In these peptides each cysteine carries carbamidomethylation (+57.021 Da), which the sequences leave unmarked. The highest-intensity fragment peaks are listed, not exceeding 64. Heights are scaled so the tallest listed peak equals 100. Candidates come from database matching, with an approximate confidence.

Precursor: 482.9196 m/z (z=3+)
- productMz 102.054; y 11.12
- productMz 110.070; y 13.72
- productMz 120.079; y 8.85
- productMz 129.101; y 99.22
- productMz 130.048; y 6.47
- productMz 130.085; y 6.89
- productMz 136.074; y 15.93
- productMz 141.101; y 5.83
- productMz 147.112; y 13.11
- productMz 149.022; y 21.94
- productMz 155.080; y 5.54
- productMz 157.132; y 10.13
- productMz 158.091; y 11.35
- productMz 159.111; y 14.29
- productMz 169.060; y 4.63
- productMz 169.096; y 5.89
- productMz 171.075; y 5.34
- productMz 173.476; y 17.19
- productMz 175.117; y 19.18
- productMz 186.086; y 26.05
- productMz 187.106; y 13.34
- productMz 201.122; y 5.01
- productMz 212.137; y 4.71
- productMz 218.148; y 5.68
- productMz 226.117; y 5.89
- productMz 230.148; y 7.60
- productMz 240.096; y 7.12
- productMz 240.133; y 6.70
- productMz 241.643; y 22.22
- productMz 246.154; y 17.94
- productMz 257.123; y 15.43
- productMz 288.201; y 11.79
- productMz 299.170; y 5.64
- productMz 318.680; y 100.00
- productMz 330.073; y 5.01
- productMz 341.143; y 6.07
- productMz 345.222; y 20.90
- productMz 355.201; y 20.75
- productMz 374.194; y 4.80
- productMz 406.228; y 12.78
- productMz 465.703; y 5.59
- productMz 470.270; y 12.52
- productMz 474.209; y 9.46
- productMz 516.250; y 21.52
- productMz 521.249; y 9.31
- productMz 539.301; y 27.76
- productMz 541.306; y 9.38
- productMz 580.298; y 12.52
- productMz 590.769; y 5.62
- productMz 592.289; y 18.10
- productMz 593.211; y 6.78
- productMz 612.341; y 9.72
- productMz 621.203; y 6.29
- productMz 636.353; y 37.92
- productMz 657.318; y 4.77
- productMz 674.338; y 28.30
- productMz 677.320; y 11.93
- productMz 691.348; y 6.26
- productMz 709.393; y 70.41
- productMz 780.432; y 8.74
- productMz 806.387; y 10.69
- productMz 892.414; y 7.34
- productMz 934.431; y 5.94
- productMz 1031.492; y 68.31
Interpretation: VSTKPQDVADSTAK, secure
PTMs: none | Calculated monoisotopic mass: 1445.7362 Da | Precursor error: +0.5 ppm | Matched intensity: 35% | Stretches of unproven order: S11-T12
Marked peaks:
- productMz 102.054; y 11.12; assignment none
- productMz 110.070; y 13.72; assignment none
- productMz 120.079; y 8.85; assignment none
- productMz 129.101; y 99.22; assignment y1-H2O
- productMz 130.048; y 6.47; assignment none
- productMz 130.085; y 6.89; assignment y1-NH3
- productMz 136.074; y 15.93; assignment none
- productMz 141.101; y 5.83; assignment none
- productMz 147.112; y 13.11; assignment y1
- productMz 149.022; y 21.94; assignment none
- productMz 155.080; y 5.54; assignment none
- productMz 157.132; y 10.13; assignment none
- productMz 158.091; y 11.35; assignment none
- productMz 159.111; y 14.29; assignment a2
- productMz 169.060; y 4.63; assignment none
- productMz 169.096; y 5.89; assignment b2-H2O
- productMz 171.075; y 5.34; assignment none
- productMz 173.476; y 17.19; assignment none
- productMz 175.117; y 19.18; assignment none
- productMz 186.086; y 26.05; assignment none
- productMz 187.106; y 13.34; assignment b2
- productMz 201.122; y 5.01; assignment y2-NH3
- productMz 212.137; y 4.71; assignment none
- productMz 218.148; y 5.68; assignment y2
- productMz 226.117; y 5.89; assignment none
- productMz 230.148; y 7.60; assignment none
- productMz 240.096; y 7.12; assignment none
- productMz 240.133; y 6.70; assignment none
- productMz 241.643; y 22.22; assignment none
- productMz 246.154; y 17.94; assignment none
- productMz 257.123; y 15.43; assignment none
- productMz 288.201; y 11.79; assignment none
- productMz 299.170; y 5.64; assignment none
- productMz 318.680; y 100.00; assignment none
- productMz 330.073; y 5.01; assignment none
- productMz 341.143; y 6.07; assignment int. PQD
- productMz 345.222; y 20.90; assignment none
- productMz 355.201; y 20.75; assignment none
- productMz 374.194; y 4.80; assignment none
- productMz 406.228; y 12.78; assignment y4
- productMz 465.703; y 5.59; assignment none
- productMz 470.270; y 12.52; assignment none
- productMz 474.209; y 9.46; assignment none
- productMz 516.250; y 21.52; assignment y10²⁺
- productMz 521.249; y 9.31; assignment y5
- productMz 539.301; y 27.76; assignment none
- productMz 541.306; y 9.38; assignment none
- productMz 580.298; y 12.52; assignment y11²⁺
- productMz 590.769; y 5.62; assignment none
- productMz 592.289; y 18.10; assignment y6
- productMz 593.211; y 6.78; assignment none
- productMz 612.341; y 9.72; assignment none
- productMz 621.203; y 6.29; assignment none
- productMz 636.353; y 37.92; assignment none
- productMz 657.318; y 4.77; assignment none
- productMz 674.338; y 28.30; assignment y13²⁺
- productMz 677.320; y 11.93; assignment none
- productMz 691.348; y 6.26; assignment y7
- productMz 709.393; y 70.41; assignment none
- productMz 780.432; y 8.74; assignment none
- productMz 806.387; y 10.69; assignment y8
- productMz 892.414; y 7.34; assignment none
- productMz 934.431; y 5.94; assignment y9
- productMz 1031.492; y 68.31; assignment y10

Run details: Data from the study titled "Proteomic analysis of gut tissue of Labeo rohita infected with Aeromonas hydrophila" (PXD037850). The biological material was derived from Labeo rohita. Experimental condition: material: intestine tissue; treatment: vehicle (PBS injection); time: 48 hours post infection. Digestion was done with trypsin. Acquisition details: instrument Orbitrap Fusion, fragmentation HCD.